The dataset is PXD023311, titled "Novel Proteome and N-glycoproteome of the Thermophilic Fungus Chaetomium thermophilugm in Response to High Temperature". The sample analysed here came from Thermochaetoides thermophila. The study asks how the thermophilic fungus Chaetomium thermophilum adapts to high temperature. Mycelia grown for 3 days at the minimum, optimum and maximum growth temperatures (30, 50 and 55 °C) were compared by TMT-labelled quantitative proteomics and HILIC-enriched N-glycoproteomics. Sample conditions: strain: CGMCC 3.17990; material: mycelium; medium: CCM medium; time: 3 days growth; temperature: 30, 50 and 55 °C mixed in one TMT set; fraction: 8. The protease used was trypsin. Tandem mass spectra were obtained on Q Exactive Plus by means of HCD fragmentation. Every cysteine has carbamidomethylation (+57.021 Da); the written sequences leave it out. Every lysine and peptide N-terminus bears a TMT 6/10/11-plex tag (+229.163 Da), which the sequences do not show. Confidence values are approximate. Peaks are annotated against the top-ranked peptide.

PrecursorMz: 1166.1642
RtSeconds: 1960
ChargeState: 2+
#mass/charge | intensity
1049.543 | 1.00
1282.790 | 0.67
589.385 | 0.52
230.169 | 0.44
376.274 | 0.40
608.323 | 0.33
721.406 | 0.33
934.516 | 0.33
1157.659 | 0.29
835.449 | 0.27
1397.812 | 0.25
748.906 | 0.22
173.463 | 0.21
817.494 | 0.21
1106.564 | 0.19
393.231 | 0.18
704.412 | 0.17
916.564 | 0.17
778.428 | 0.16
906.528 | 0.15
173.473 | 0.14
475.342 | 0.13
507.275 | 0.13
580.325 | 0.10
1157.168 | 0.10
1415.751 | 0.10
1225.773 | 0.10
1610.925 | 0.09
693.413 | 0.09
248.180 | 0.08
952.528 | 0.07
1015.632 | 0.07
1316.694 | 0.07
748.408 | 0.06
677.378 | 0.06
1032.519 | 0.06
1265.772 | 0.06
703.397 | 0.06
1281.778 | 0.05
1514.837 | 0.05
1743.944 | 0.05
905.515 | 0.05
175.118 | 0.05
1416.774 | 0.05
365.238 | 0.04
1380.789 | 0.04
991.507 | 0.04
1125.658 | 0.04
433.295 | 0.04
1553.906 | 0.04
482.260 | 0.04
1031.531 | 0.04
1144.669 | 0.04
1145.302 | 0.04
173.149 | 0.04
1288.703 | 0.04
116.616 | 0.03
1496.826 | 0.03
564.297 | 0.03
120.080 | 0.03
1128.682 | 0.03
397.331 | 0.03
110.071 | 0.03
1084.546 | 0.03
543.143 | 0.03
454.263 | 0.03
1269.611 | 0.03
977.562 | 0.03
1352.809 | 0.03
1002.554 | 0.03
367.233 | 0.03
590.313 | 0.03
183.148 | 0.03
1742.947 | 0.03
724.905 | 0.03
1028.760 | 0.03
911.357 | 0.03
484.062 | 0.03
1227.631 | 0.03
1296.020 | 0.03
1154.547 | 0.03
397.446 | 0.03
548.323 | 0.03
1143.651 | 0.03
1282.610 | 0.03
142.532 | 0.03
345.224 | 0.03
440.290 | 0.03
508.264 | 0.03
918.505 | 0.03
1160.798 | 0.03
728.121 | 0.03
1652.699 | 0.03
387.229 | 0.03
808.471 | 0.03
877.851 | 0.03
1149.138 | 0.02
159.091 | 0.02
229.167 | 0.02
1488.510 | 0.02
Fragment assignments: y1 +K = 376.274, y2 +V = 475.342, y3 +N = 589.385, y4 +D = 704.412, y5 +L = 817.494, y6 +V = 916.564, y7 +V = 1015.632, y9 +PL = 1225.773, y10 +G = 1282.790, y11 +N(deam) = 1397.812, y13 +GV = 1553.906, y14 +G = 1610.925, b1 +Y = 393.231, b2 +N = 507.275, b3 +T = 608.323, b4 +I = 721.406, b5 +G = 778.428, b6 +G = 835.449, b7 +V = 934.516, b8 +N(deam) = 1049.543, b9 +G = 1106.564, b11 +PL = 1316.694, b13 +VV = 1514.837, b15 +LD = 1742.947, y10-NH3 = 1265.772, y11-NH3 = 1380.789, b3-H2O = 590.313, b4-H2O = 703.397, b8-H2O = 1031.531, b8-NH3 = 1032.519, b13-H2O = 1496.826, a1 = 365.238, a3 = 580.325, a4 = 693.413, a7 = 906.528, a11 = 1288.703, p-H2O++ = 1157.168, p-NH3++ = 1157.659, internal GPLV = 367.233, intact tag = 230.169, b15 isotope = 1743.944
Match: YNTIGGVN(deam)GPLVVLDNVK [confident, 99%]
Modifications: deamidation on N8
Monoisotopic mass: 2330.3251 Da
Precursor error: -4.8 ppm
Explained intensity: 75%
Bonds covered: 16 of 17
Precursor neutral mass: 2330.314 Da
Order not shown by the fragments: P10-L11